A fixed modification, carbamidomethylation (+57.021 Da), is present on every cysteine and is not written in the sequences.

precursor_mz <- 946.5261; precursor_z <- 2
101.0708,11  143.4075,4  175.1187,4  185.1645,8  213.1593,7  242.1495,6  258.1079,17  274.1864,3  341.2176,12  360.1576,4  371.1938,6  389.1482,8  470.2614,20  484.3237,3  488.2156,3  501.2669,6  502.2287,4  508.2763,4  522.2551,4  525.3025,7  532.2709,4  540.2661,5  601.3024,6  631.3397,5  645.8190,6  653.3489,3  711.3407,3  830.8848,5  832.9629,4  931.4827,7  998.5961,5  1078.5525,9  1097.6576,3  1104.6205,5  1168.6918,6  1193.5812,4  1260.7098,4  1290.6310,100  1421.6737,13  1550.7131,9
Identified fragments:
| m/z | ion |
|---|---|
| 501.2669 | y5 |
| 998.5961 | y10 |
| 1097.6576 | y11 +V |
| 1168.6918 | y12 +A |
| 832.9629 | y17++ |
| 1260.7098 | b13-H2O |
Putative peptide: INPADNVAVAIVTLPAGEK
Chance of being right: 90%
Other contenders: none
Elemental formula: C84H142N22O27; Monoisotopic mass: 1891.0415 Da; Error: -2.0 ppm; Intensity explained: 8%; Cleavages seen: 5 of 18; Observed mass: 1891.038 Da
Looks chimeric with: VLQEMPDFSNVVEEVR (2+, m/z 945.97): y1 175.1187, b2 213.1593, y2 274.1864, b3 341.2176, b4 470.2614, y4 532.2709, b5 601.3024, y5 631.3397, y8 931.4827, y9 1078.5525, y10 1193.5812, y11 1290.6310, y12 1421.6737, y13 1550.7131

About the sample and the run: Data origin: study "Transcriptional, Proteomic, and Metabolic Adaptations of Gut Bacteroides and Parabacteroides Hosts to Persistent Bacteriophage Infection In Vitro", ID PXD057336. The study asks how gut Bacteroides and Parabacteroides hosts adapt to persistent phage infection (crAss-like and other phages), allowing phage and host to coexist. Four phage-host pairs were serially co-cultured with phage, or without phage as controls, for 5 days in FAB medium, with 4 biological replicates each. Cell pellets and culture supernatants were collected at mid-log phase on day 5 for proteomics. Protein cleavage by trypsin. Mass spectrometer Orbitrap Exploris 480, fragmentation HCD.